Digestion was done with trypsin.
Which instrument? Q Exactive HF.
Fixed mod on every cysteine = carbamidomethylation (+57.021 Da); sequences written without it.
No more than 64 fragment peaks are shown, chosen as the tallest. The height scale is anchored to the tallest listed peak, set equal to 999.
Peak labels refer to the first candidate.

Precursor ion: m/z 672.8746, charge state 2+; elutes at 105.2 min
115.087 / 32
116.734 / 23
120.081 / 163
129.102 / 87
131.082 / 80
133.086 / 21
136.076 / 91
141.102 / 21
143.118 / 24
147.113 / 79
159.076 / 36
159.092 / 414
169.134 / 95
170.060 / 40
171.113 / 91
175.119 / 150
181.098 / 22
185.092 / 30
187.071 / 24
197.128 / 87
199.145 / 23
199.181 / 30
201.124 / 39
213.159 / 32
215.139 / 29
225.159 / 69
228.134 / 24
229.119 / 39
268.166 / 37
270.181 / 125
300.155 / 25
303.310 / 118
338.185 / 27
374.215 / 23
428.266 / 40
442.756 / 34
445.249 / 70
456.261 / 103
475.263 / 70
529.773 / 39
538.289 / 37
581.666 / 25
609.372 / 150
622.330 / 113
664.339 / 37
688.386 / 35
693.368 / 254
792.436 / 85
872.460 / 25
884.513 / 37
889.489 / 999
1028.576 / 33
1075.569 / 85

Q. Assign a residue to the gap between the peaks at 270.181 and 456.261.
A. A difference of 186.080 is observed; it matches tryptophan (W), residue mass 186.079.

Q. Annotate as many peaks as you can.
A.
175.119  y1
374.215  y4
475.263  y5
622.330  y6
693.368  y7
792.436  y8
889.489  y9
445.249  y9++
1075.569  y10
538.289  y10++
171.113  b2
270.181  b3
456.261  b4
338.185  y7-H2O++
872.460  y9-NH3
529.773  y10-NH3++
143.118  a2
428.266  a4
131.082  TG-CO internal
159.076  TG internal
169.134  PV-CO internal
197.128  PV internal
268.166  PVA internal
120.081  immonium F
159.092  immonium W

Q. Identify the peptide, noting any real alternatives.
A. {"IGVWPVAFTGAAR": 0.99}

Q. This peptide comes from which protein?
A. Galactosylgalactosylxylosylprotein 3-beta-glucuronosyltransferase (B3GAT3, A0A2B4RJV4), residues 219 to 231.